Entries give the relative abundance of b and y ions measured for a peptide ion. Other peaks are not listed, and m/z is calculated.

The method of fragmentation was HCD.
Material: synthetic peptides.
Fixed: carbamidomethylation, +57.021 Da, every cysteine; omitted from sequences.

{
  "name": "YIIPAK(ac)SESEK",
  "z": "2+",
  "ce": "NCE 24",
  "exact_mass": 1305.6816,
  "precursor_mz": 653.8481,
  "mz_array": [277.155,390.239,459.232,515.774,516.274,579.262,749.368,820.405,917.457,1030.542,1031.541],
  "intensity_array": [629,130,400,260,60,20,20,30,999,200,50],
  "ion": ["b2","b3","y8++","y9++","b9++","y5","y6","y7","y8","y9","b9"]
}

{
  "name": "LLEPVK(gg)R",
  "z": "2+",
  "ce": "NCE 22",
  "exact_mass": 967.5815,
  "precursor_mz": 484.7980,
  "mz_array": [175.119,227.175,307.193,356.218,371.714,417.257,428.256,516.325,613.378,742.421,794.477,855.505],
  "intensity_array": [20,569,120,290,140,20,80,10,999,709,20,50],
  "ion": ["y1","b2","y4++","b3","y5++","y2","y6++","y3","y4","y5","b6","y6"]
}

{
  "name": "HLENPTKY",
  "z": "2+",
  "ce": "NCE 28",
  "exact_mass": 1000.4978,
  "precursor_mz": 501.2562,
  "mz_array": [182.081,251.150,296.148,310.176,346.672,380.193,410.719,411.224,494.236,508.277,591.289,622.320,692.336,751.362,820.431,864.446],
  "intensity_array": [170,450,20,450,90,120,60,70,649,160,60,70,999,300,100,240],
  "ion": ["y1","b2","b5++","y2","b6++","b3","b7++","y3","b4","y4","b5","y5","b6","y6","b7","y7"]
}

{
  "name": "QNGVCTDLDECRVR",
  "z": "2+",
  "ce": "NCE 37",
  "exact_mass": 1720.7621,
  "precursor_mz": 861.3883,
  "mz_array": [175.119,243.109,274.187,300.130,399.199,430.288,474.240,590.319,662.293,719.362,740.338,774.333,797.359,947.473],
  "intensity_array": [819,300,170,480,210,60,999,230,200,679,320,80,230,280],
  "ion": ["y1","b2","y2","b3","b4","y3","y7++","y4","y10++","y5","y12++","b13++","y13++","y7"]
}

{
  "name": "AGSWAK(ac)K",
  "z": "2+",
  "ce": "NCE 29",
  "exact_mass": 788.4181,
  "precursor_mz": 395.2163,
  "mz_array": [129.066,147.113,216.098,287.671,317.218,331.187,388.255,402.177,574.335,661.367,718.388],
  "intensity_array": [340,360,110,90,440,90,999,50,609,380,470],
  "ion": ["b2","y1","b3","y4++","y2","y5++","y3","b4","y4","y5","y6"]
}

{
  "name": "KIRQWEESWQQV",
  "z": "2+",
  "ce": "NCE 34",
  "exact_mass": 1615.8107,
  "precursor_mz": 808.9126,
  "mz_array": [118.086,242.186,246.145,374.203,398.287,421.238,485.759,526.346,529.275,622.315,686.344,712.425,750.373,841.468,970.510,1057.542,1243.622,1371.680,1375.639],
  "intensity_array": [203,72,521,145,405,130,232,217,680,594,767,319,261,753,999,782,724,550,58],
  "ion": ["y1","b2","y2","y3","b3","b6++","b7++","b4","b8++","b9++","b10++","b5","b11++","b6","b7","b8","b9","b10","y10"]
}

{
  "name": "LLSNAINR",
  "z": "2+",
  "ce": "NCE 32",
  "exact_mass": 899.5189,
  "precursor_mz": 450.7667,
  "mz_array": [175.119,227.175,289.162,314.207,402.246,473.283,587.326,674.358,787.442],
  "intensity_array": [70,160,70,20,90,110,140,999,130],
  "ion": ["y1","b2","y2","b3","y3","y4","y5","y6","y7"]
}

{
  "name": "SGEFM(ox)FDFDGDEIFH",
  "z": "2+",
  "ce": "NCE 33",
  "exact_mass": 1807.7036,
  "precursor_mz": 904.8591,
  "mz_array": [145.061,156.077,274.103,303.145,416.229,421.172,545.272,568.207,660.299,694.777,715.276,717.320,830.303,832.347,979.416,1094.443,1241.511,1388.546,1393.489],
  "intensity_array": [220,999,839,919,200,270,170,170,50,40,60,390,40,320,350,430,500,130,20],
  "ion": ["b2","y1","b3","y2","y3","b4","y4","b5","y5","y11++","b6","y6","b7","y7","y8","y9","y10","y11","b12"]
}

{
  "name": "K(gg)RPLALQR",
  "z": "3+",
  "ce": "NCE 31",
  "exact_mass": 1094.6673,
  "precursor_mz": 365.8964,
  "mz_array": [175.119,208.634,303.178,349.221,416.262,427.272,487.299,600.383,609.383,680.420,697.436],
  "intensity_array": [370,110,729,60,979,180,999,190,20,70,629],
  "ion": ["y1","y3++","y2","y6++","y3","y7++","y4","y5","b4","b5","y6"]
}

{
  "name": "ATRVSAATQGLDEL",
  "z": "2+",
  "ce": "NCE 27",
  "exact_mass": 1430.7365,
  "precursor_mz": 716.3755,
  "mz_array": [132.102,261.145,329.193,376.171,428.262,443.741,472.251,489.255,515.294,528.793,546.277,586.307,650.828,657.368,674.336,758.416,775.383,846.420,886.474,943.496,1056.580,1171.607,1300.649],
  "intensity_array": [62,187,156,312,125,125,624,62,187,156,187,812,219,874,156,656,156,62,999,718,999,656,125],
  "ion": ["y1","y2","b3","y3","b4","b9++","b10++","y4","b5","b11++","y5","b12++","b13++","b7","y6","b8","y7","y8","b9","b10","b11","b12","b13"]
}

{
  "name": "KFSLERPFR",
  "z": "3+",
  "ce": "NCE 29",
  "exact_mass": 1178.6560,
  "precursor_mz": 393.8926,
  "mz_array": [175.119,288.174,322.187,409.238,419.240,452.754,526.288],
  "intensity_array": [70,60,10,30,80,360,999],
  "ion": ["y1","y4++","y2","y6++","y3","y7++","y8++"]
}

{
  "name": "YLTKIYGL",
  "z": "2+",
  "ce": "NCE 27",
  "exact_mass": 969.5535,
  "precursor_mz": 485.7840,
  "mz_array": [132.102,189.123,277.155,352.187,506.297,593.366,619.381,694.413,782.445,807.497,839.466],
  "intensity_array": [260,160,240,40,110,90,80,999,40,220,80],
  "ion": ["y1","y2","b2","y3","b4","y5","b5","y6","b6","y7","b7"]
}

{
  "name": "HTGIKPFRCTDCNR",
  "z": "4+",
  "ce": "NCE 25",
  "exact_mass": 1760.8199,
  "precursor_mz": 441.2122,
  "mz_array": [175.119,239.114,269.161,296.135,317.687,409.178,409.219,438.552,449.193,451.877,491.203,508.578,537.314,542.261,564.219,564.737,613.264,677.311],
  "intensity_array": [10,70,10,50,20,410,210,30,60,20,20,40,50,150,10,110,999,20],
  "ion": ["y1","b2","b5++","b3","b6++","y9+++","b4","b11+++","y3","y10+++","y7++","y12+++","b5","y13+++","y4","y8++","y9++","y10++"]
}